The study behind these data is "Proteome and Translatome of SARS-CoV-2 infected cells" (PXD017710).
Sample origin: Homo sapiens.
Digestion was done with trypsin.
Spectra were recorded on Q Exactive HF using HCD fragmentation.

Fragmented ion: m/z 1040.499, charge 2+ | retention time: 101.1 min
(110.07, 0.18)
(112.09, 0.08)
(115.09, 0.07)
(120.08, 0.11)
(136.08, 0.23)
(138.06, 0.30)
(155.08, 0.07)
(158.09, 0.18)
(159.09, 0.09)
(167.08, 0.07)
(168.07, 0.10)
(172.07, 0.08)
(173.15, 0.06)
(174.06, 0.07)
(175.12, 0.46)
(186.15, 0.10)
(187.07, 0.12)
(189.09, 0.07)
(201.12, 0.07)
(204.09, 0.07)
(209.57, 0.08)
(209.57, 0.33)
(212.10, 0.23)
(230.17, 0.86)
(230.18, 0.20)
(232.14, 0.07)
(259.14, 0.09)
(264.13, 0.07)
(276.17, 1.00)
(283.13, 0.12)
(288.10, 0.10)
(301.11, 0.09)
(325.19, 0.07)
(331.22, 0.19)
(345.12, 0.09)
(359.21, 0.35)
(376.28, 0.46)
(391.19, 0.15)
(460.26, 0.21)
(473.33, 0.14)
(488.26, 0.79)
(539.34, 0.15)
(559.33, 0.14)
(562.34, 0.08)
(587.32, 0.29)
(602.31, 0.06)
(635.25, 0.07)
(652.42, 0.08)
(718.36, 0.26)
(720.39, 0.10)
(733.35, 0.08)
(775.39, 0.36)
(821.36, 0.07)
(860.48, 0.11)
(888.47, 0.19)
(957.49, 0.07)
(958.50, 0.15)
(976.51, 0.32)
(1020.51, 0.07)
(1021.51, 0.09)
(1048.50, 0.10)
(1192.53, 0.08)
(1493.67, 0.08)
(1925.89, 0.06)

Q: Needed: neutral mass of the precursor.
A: Evaluating 2 × (m/z − 1.00728) gives 2078.983 Da.

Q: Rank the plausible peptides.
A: (tmt)-EEVMGLC(cam)IGELNDDTR [99%]

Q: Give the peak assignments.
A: 276.17 = y2+; 230.17 = intact tag; 488.26 = b2+; 175.12 = y1+; 775.39 = b5+; 359.21 = b1+; 587.32 = b3+; 718.36 = b4+; 460.26 = a2+; 331.22 = a1+; 888.47 = b6+; 158.09 = y1-NH3+; 391.19 = y3+; 559.33 = a3+; 187.07 = internal GE; 860.48 = a6+; 1048.50 = b7+; 259.14 = y2-NH3+; 1021.51 = a7+ M+1; 1493.67 = y13+; 1192.53 = y10+; 112.09 = imm(R-NH3); 733.35 = y6+; 1020.51 = a7+

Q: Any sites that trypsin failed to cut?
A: Zero missed sites.